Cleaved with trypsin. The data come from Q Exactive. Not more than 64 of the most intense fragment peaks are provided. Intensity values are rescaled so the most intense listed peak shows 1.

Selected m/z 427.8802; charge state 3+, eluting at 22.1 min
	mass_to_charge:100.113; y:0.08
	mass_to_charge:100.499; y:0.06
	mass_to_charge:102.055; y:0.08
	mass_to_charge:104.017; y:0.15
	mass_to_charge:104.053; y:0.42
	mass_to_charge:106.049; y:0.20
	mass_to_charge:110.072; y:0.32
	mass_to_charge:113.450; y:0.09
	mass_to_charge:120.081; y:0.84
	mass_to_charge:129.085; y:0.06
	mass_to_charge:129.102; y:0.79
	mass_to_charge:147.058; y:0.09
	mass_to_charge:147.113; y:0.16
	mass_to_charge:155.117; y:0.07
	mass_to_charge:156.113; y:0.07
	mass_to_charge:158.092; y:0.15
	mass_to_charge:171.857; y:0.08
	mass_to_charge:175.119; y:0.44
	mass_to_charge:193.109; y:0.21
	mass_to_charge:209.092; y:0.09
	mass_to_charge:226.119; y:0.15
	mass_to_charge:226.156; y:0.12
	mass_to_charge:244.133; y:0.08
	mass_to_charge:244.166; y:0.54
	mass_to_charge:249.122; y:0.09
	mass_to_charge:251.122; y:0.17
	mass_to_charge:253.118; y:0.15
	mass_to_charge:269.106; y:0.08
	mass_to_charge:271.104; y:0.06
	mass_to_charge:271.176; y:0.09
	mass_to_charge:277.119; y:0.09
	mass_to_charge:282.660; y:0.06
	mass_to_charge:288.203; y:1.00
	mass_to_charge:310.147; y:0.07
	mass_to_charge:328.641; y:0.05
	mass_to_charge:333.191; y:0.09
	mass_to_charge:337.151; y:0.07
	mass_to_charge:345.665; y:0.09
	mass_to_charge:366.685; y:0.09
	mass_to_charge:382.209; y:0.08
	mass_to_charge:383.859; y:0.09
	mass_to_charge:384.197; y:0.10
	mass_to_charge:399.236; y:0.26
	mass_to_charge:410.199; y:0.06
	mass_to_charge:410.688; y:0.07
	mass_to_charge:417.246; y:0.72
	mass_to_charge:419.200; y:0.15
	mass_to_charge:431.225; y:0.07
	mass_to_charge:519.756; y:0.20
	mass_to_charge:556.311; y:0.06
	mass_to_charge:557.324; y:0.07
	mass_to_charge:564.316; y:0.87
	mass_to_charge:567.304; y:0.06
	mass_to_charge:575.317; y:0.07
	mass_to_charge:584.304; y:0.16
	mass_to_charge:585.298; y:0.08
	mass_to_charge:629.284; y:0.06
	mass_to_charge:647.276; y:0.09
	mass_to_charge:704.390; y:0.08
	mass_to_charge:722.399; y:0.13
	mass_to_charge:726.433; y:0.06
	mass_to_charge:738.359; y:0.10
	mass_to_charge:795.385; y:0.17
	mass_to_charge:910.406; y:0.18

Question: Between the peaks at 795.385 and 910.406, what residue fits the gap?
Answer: Measured gap 115.021 versus residue mass 115.027: a match to aspartate (D).

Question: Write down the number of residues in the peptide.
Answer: Residue count: 10.

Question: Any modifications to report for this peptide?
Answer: Yes, it carries propionamide on C6.

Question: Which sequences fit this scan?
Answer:
1) DKKDGC(+71.04)FELR, 90%

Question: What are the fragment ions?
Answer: 175.119 y_1 | 288.203 y_2 | 417.246 y_3 | 564.316 y_4 | 282.660 y_4^2 | 738.359 y_5 | 795.385 y_6 | 910.406 y_7 | 519.756 y_8^2 | 158.092 y_1-NH3 | 271.176 y_2-NH3 | 399.236 y_3-H2O | 226.119 b_2-H2O | 249.122 internal FE-CO | 277.119 internal FE | 102.055 immonium E | 120.081 immonium F

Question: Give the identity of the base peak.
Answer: At m/z 288.203 the ion is y_2, which denotes the last 2 residues (LR), charge 1+.

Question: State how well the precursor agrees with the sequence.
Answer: Calculated m/z: 427.8801; error: +0.4 ppm.

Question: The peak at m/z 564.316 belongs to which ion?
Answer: mz=564.316; ion=y_4; description=the last 4 residues (FELR), charge 1+